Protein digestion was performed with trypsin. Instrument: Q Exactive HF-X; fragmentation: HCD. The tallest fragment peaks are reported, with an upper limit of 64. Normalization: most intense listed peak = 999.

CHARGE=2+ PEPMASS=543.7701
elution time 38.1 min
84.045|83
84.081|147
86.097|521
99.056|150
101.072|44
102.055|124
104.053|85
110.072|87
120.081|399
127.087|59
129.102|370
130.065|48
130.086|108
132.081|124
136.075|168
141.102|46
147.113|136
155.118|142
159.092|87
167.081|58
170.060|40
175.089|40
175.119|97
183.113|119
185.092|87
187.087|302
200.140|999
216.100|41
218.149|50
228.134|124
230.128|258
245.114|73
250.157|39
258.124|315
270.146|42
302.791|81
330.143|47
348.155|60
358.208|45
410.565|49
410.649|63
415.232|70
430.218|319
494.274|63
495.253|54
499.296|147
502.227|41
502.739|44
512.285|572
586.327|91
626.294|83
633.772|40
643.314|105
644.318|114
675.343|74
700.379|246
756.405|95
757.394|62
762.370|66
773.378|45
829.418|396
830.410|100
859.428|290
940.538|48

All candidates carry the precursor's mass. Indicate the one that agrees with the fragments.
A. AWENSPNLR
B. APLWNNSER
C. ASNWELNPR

AWENSPNLR, option A. How many b and y ions does each candidate match? 7 for A, 1 for B and 3 for C.

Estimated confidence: near certain
Peak identities: 86.097 (imm L/I), 829.418 (y7), 258.124 (b2), 230.128 (a2), 700.379 (y6), 499.296 (y4), 102.055 (imm E), 175.119 (y1), 586.327 (y5), 159.092 (imm W), 84.045 (imm E-H2O), 250.157 (y4(2+))
Further peaks fit a co-eluting peptide: NLPSYPGPNK, 2+, precursor 543.78. Ions: 147.113 (y1), 228.134 (b2), 358.208 (y3), 415.232 (y4), 512.285 (y5), 675.343 (y6), 859.428 (y8)